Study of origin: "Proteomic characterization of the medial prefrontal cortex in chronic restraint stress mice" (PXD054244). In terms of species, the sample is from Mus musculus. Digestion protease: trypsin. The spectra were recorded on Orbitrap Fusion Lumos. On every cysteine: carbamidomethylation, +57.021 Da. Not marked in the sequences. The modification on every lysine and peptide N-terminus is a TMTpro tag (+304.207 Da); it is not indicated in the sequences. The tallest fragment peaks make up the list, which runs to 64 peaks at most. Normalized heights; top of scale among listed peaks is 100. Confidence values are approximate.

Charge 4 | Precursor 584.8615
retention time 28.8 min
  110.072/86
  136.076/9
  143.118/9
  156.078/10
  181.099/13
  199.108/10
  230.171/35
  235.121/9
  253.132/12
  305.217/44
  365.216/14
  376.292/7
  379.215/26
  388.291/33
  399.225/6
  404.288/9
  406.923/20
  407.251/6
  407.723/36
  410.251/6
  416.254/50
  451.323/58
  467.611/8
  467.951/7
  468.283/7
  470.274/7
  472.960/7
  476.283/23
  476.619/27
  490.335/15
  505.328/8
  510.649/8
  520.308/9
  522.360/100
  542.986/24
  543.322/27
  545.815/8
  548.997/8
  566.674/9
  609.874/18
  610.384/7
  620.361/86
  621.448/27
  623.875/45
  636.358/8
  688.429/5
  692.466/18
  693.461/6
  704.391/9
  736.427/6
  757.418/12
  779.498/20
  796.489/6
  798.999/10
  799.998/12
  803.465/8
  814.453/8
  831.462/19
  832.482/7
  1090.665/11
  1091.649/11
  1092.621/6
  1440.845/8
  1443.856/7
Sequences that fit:
1) VTDHGKPTLSAVAK (prob. 99%)
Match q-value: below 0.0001
Organism: Mus musculus
Measured neutral mass: 2335.417 Da
Residues whose order the peaks leave open: P7-L9, A11-V12
What each peak is: 451.323 = y1+, 522.360 = y2+, 692.466 = y4+, 779.498 = y5+, 404.288 = b1+, 505.328 = b2+, 620.361 = b3+, 757.418 = b4+, 379.215 = b4++, 814.453 = b5+, 407.723 = b5++, 623.875 = b6++, 416.254 = b6+++, 548.997 = b10+++, 376.292 = a1+, 181.099 = int. PT-H2O, 199.108 = int. PT, 399.225 = int. PTLS, 490.335 = int. GK, 110.072 = immonium H, 305.217 = tag ion